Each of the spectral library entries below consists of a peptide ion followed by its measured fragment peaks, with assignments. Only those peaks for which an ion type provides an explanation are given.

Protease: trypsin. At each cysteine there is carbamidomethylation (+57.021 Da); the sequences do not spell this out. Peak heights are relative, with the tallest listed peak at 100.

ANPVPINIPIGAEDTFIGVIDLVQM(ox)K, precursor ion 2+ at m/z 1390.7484
255.145	10	a3
283.140	46	b3
294.148	13	y2
311.171	9	int(NPV)
325.187	100	int(PIN)
354.214	39	a4
365.181	9	b4-NH3
382.208	32	b4
404.197	8	y3-H2O
405.184	9	y3-NH3
407.267	6	int(PVPI)
422.207	5	y3
438.272	72	int(PINI)
570.363	6	y5-CH4SO
583.273	9	int(PIGAED)
634.389	47	int(PVPINI)
685.385	6	y6-CH4SO
689.364	7	b7-NH3
749.386	22	y6
802.447	29	b8-NH3
819.473	57	b8
862.471	19	y7
1018.557	39	y9
1131.643	5	y10
1379.749	10	y12
1494.780	5	y13
1623.822	6	y14
1751.888	16	y16
1898.028	66	y18-CH4SO
1962.038	64	y18
2399.278	39	y22
ID confidence: almost certain

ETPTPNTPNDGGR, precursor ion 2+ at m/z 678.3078
175.116	6	y1
213.084	8	b2-H2O
231.097	8	b2
289.163	22	y3
310.139	10	b3-H2O
313.149	16	int(TPN)
411.193	5	b4-H2O
455.212	6	y9-H2O++
455.703	9	y9-NH3++
518.238	8	y5
615.291	68	y6
716.325	18	y7
723.328	9	b7-H2O
812.365	10	y8-H2O
830.367	16	y8
910.393	15	y9-NH3
927.427	100	y9
1010.461	4	y10-H2O
1107.526	12	y11-H2O
1108.495	4	y11-NH3
1125.529	32	y11
1226.598	9	y12
ID confidence: almost certain

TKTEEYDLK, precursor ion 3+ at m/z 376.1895
84.080	9	imm K-NH3
86.094	8	imm L/I
102.054	18	imm E
129.102	24	y1-H2O
130.084	10	y1-NH3
136.073	18	imm Y
147.111	17	y1
212.138	9	b2-H2O
230.146	16	b2
242.186	8	y2-H2O
260.192	100	y2
295.147	11	b5++
358.189	9	y3-NH3
370.187	29	precursor-H2O+++
434.188	12	b7++
442.221	9	b4-H2O
460.236	10	b4
504.250	10	y8-H2O++
513.256	10	y8++
538.282	55	y4
589.279	38	b5
649.314	8	y5-H2O
667.332	16	y5
ID confidence: almost certain

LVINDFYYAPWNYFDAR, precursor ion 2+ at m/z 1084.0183
185.166	12	a2
213.160	9	b2
230.077	1	int(ND)
246.155	13	y2
343.162	7	int(IND)
377.147	3	int(NDF)
540.213	6	int(NDFY)
671.316	3	y5
971.439	2	y7
1068.491	100	y8
1139.526	49	y9
1302.594	50	y10
1465.648	12	y11
1612.723	10	y12
ID confidence: almost certain

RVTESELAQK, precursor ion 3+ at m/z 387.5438
86.094	12	imm L/I
147.109	8	y1
199.069	12	int(ES-H2O)
200.100	9	int(AQ)
217.078	17	int(ES)
228.179	10	a2
256.174	11	b2
257.156	10	y2-H2O
258.142	23	y2-NH3
275.167	16	y2
313.184	6	int(LAQ)
339.212	20	b3-H2O
346.205	73	y3
357.222	33	b3
458.265	15	a4
459.287	100	y4
486.259	56	b4
555.284	54	b5-H2O
556.274	7	b5-NH3
573.293	37	b5
588.331	29	y5
657.342	6	y6-H2O
675.366	6	y6
684.336	11	b6-H2O
702.332	73	b6
815.410	6	b7
ID confidence: almost certain